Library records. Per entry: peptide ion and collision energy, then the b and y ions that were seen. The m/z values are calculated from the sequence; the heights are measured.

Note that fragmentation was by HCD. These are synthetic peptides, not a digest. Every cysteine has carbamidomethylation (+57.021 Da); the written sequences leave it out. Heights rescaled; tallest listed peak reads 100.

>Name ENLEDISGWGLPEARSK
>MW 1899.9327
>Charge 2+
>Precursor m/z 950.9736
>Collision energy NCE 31
147.113 ... 2% y1
234.145 ... 2% y2
244.093 ... 39% b2
357.177 ... 17% b3
390.246 ... 6% y3
461.283 ... 26% y4
486.219 ... 7% b4
590.326 ... 5% y5
601.246 ... 17% b5
687.378 ... 100% y6
714.330 ... 3% b6
800.462 ... 11% y7
829.431 ... 8% y15^2+
857.484 ... 50% y8
886.452 ... 3% y16^2+
1043.563 ... 16% y9
1100.585 ... 37% y10
1187.617 ... 71% y11
1300.701 ... 14% y12
1415.728 ... 17% y13
1544.770 ... 9% y14

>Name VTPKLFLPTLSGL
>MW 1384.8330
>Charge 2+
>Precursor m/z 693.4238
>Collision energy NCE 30
132.102 ... 31% y1
189.123 ... 43% y2
201.123 ... 83% b2
276.155 ... 58% y3
389.239 ... 17% y4
448.784 ... 6% b8^2+
499.308 ... 22% b9^2+
539.355 ... 10% b5
555.850 ... 3% b10^2+
587.340 ... 100% y6
593.366 ... 36% y11^2+
686.424 ... 20% b6
700.424 ... 30% y7
799.508 ... 58% b7
847.492 ... 1% y8
896.560 ... 2% b8
997.608 ... 48% b9
1110.692 ... 15% b10
1185.724 ... 31% y11
1197.724 ... 3% b11
1254.746 ... 3% b12

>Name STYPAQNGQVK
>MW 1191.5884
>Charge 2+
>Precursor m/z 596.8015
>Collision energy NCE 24
147.113 ... 2% y1
189.087 ... 7% b2
246.181 ... 1% y2
352.150 ... 6% b3
421.230 ... 77% y8^2+
431.261 ... 2% y4
449.203 ... 1% b4
502.762 ... 69% y9^2+
545.304 ... 4% y5
673.363 ... 5% y6
744.400 ... 7% y7
841.453 ... 100% y8
1004.516 ... 10% y9

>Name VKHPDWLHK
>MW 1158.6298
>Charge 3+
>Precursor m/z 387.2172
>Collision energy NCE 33
147.113 ... 60% y1
183.118 ... 3% b3^2+
228.171 ... 17% b2
284.172 ... 97% y2
289.158 ... 8% b5^2+
365.230 ... 16% b3
397.256 ... 22% y3
398.211 ... 16% y6^2+
466.741 ... 22% y7^2+
530.788 ... 5% y8^2+
577.309 ... 4% b5
583.335 ... 36% y4
698.362 ... 31% y5
795.415 ... 100% y6
876.473 ... 3% b7
932.474 ... 4% y7

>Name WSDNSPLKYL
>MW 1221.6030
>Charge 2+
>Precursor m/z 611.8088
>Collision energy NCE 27
132.102 ... 27% y1
274.119 ... 28% b2
295.165 ... 100% y2
389.146 ... 6% b3
423.260 ... 39% y3
464.730 ... 4% b8^2+
503.188 ... 4% b4
536.344 ... 6% y4
546.261 ... 35% b9^2+
590.221 ... 17% b5
633.397 ... 64% y5
720.429 ... 21% y6
800.357 ... 18% b7
834.472 ... 18% y7
928.452 ... 52% b8
949.499 ... 56% y8
1036.531 ... 75% y9
1091.516 ... 22% b9

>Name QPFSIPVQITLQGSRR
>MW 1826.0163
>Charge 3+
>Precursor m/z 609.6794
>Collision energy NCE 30
175.119 ... 2% y1
529.807 ... 2% y9^2+
579.341 ... 1% y10^2+
627.867 ... 100% y11^2+
684.410 ... 10% y12^2+
727.926 ... 16% y13^2+
801.460 ... 26% y14^2+
849.986 ... 1% y15^2+

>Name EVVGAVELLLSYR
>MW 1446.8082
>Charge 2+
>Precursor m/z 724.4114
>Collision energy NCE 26
175.119 ... 14% y1
229.118 ... 77% b2
328.187 ... 15% b3
338.182 ... 34% y2
385.208 ... 8% b4
425.214 ... 42% y3
456.245 ... 39% b5
538.298 ... 40% y4
555.314 ... 14% b6
610.356 ... 28% y11^2+
651.382 ... 38% y5
684.356 ... 8% b7
764.466 ... 30% y6
893.509 ... 83% y7
910.524 ... 11% b9
992.578 ... 71% y8
1063.615 ... 20% y9
1120.636 ... 100% y10
1219.704 ... 53% y11

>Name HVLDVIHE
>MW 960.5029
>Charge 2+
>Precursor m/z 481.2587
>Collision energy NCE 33
237.135 ... 52% b2
285.119 ... 100% y2
350.219 ... 11% b3
398.203 ... 13% y3
407.732 ... 6% b7^2+
465.246 ... 29% b4
497.272 ... 6% y4
564.314 ... 42% b5
612.299 ... 6% y5
677.398 ... 30% b6
725.383 ... 23% y6
824.451 ... 10% y7

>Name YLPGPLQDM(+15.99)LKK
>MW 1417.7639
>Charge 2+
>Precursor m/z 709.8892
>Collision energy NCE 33
147.113 ... 5% y1
275.208 ... 3% y2
277.155 ... 6% b2
494.778 ... 14% y8^2+
523.289 ... 10% y9^2+
535.327 ... 3% y4
571.816 ... 100% y10^2+
628.358 ... 3% y11^2+
650.354 ... 3% y5
778.413 ... 4% y6
891.497 ... 2% y7
988.550 ... 5% y8
1045.571 ... 5% y9
1142.624 ... 14% y10

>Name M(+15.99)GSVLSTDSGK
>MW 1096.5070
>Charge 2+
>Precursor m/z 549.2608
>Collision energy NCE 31
147.113 ... 4% y1
204.134 ... 10% y2
205.064 ... 80% b2
291.166 ... 32% y3
292.096 ... 26% b3
354.182 ... 3% y7^2+
391.165 ... 9% b4
406.193 ... 12% y4
504.249 ... 5% b5
507.241 ... 22% y5
594.273 ... 96% y6
707.357 ... 100% y7
806.425 ... 50% y8
893.457 ... 26% y9
950.479 ... 23% y10

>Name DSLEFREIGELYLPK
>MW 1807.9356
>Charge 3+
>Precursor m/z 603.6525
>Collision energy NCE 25
203.066 ... 16% b2
244.166 ... 17% y2
316.150 ... 5% b3
317.202 ... 1% y5^2+
357.250 ... 3% y3
439.206 ... 4% b7^2+
445.193 ... 5% b4
520.313 ... 8% y4
588.780 ... 1% b10^2+
609.348 ... 8% y10^2+
633.397 ... 8% y5
682.882 ... 60% y11^2+
747.404 ... 100% y12^2+
762.440 ... 4% y6
803.946 ... 66% y13^2+
819.461 ... 32% y7
847.462 ... 3% y14^2+
877.405 ... 13% b7
932.545 ... 2% y8
990.489 ... 3% b8
1047.510 ... 1% b9
1176.553 ... 2% b10

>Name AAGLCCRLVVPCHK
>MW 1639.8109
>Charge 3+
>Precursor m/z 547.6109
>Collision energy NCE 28
143.081 ... 17% b2
147.113 ... 9% y1
200.103 ... 9% b3
271.131 ... 4% y4^2+
284.172 ... 5% y2
313.187 ... 1% b4
395.178 ... 2% b7^2+
444.202 ... 2% y3
451.720 ... 5% b8^2+
501.255 ... 2% b9^2+
541.255 ... 39% y4
584.808 ... 7% y9^2+
640.324 ... 13% y5
664.823 ... 45% y10^2+
721.365 ... 9% y11^2+
739.392 ... 2% y6
749.876 ... 100% y12^2+
785.394 ... 16% y13^2+
902.434 ... 2% b8
1001.502 ... 2% b9

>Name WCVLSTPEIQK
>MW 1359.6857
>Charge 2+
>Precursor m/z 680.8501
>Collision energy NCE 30
147.113 ... 7% y1
275.171 ... 13% y2
347.117 ... 92% b2
388.255 ... 10% y3
446.186 ... 38% b3
517.298 ... 1% y4
559.270 ... 6% b4
587.810 ... 2% y10^2+
614.351 ... 66% y5
646.302 ... 1% b5
715.398 ... 30% y6
802.430 ... 81% y7
915.515 ... 94% y8
1014.583 ... 100% y9
1174.614 ... 23% y10